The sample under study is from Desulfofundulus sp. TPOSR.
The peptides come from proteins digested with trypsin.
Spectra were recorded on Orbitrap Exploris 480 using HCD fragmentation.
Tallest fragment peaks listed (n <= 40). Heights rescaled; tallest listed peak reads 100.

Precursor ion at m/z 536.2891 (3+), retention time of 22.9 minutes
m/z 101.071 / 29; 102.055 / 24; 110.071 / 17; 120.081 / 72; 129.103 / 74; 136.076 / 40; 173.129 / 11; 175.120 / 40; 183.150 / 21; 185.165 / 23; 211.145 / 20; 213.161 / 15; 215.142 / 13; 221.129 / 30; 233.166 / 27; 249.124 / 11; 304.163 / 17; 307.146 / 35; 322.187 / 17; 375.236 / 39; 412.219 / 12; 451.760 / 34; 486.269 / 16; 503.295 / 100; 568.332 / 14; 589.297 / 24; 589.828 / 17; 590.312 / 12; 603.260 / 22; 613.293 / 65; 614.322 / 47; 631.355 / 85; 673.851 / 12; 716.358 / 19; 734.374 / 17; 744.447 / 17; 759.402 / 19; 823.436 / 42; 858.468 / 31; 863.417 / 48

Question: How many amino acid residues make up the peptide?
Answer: It contains 13 residues.

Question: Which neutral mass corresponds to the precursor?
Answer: The calculation (m/z − 1.00728) × 3 returns 1605.845 Da.

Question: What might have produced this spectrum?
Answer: FLKESEELQQSLR
Match confidence: 0.99

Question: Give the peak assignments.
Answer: 175.12: y1 +R; 375.24: y3 +SL; 503.30: y4 +Q; 631.36: y5 +Q; 673.85: y11^2; 734.37: b6; 863.42: b7 +E; 486.27: y4-NH3; 614.32: y5-NH3; 716.36: b6-H2O; 233.17: a2; 101.07: immonium Q; 102.06: immonium E; 120.08: immonium F